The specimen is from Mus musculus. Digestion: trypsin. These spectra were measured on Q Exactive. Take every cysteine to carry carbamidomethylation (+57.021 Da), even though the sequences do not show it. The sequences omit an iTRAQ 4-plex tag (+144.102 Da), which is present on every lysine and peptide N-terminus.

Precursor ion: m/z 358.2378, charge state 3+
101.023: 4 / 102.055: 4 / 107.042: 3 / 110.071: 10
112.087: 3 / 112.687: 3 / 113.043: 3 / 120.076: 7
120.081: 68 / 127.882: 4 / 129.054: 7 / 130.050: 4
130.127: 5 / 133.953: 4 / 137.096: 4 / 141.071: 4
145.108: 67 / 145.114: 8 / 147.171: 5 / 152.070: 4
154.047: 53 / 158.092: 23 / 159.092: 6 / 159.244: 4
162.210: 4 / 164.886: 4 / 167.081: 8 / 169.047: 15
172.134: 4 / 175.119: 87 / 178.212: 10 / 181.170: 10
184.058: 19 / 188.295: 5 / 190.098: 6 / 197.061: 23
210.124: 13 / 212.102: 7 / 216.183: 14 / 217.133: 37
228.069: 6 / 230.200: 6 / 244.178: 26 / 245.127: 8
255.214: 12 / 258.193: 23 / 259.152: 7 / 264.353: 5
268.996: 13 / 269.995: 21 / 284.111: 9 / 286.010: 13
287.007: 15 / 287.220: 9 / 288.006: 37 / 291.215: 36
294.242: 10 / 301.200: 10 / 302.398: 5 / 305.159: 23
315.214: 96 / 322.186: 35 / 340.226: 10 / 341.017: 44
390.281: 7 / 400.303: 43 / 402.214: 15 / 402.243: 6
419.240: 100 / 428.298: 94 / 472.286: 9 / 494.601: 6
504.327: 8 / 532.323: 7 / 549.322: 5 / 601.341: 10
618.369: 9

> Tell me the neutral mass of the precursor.
M = (m/z − 1.00728) × 3 = 1071.692 Da.

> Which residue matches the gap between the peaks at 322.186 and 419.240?
Gap of 97.054 observed, consistent with residue mass 97.053 for proline (P).

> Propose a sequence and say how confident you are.
VAIIIPFR, 95%

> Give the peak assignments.
175.119 y1, 322.186 y2, 419.240 y3, 210.124 y3++, 532.323 y4, 244.178 b1, 315.214 b2, 428.298 b3, 158.092 y1-NH3, 305.159 y2-NH3, 402.214 y3-NH3, 216.183 a1, 287.220 a2, 400.303 a3, 217.133 PF-CO internal, 245.127 PF internal, 112.087 imm R-NH3, 120.081 imm F, 145.108 whole tag

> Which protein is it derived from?
Beta-1,4-galactosyltransferase 1 (B4galt1, P15535), residues 179 to 186 (other genes whose proteins hold it: 1).

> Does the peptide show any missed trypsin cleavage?
The peptide contains none.

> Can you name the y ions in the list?
y1, y2, y3 and y4.